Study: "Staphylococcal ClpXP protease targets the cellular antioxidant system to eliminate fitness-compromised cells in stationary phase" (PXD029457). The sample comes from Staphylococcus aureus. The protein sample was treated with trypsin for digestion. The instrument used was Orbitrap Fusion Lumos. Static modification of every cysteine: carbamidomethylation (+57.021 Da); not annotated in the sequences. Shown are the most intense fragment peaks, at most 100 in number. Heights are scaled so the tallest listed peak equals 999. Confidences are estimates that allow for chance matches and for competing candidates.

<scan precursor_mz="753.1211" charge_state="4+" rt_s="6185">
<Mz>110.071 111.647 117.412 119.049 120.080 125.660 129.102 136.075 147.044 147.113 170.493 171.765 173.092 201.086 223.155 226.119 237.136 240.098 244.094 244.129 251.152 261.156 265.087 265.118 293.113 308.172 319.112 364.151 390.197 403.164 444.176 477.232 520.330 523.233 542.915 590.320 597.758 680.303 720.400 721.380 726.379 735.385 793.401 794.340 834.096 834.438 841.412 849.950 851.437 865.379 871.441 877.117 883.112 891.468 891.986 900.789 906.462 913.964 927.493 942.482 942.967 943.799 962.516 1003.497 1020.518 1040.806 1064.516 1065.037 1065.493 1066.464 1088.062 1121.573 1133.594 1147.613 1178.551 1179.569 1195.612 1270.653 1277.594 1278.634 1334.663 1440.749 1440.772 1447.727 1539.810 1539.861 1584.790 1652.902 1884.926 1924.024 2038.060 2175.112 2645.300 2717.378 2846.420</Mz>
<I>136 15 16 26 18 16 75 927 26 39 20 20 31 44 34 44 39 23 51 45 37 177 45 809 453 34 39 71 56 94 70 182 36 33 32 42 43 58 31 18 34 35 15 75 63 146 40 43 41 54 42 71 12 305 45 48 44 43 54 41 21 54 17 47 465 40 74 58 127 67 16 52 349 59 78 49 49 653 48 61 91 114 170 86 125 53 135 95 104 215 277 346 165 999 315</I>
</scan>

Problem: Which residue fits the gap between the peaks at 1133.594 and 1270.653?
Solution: The step is 137.059; histidine (H) has residue mass 137.059 and matches it.

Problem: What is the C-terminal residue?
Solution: Lysine, written K.

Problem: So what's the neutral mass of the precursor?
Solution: Evaluating 4 × (m/z − 1.00728) gives 3008.455 Da.

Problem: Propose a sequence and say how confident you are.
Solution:
1. YEAEQDVHNAAEIVGIHLEGPFISENK | 99%

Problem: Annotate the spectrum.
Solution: H immonium 110.071, F immonium 120.080, y1-H2O 129.102, Y immonium 136.075, y1 147.113, internal EA-CO 173.092, internal EA 201.086, internal IH-CO 223.155, internal VH 237.136, internal QD 244.094, y2-NH3 244.129, internal IH 251.152, y2 261.156, a2 265.118, b2 293.113, internal GIH 308.172, b3 364.151, y3 390.197, internal AEQD 444.176, y4 477.232, y5 590.320, y7 834.438, y8 891.468, y25 3+ 906.462, y18 2+ 962.516, y9 1020.518, y20 2+ 1088.062, y10 1133.594, y11 1270.653, y13 1440.749, y14 1539.810, y15 1652.902, y18 1924.024, y19 2038.060, y20 2175.112, y25 2717.378, y26 2846.420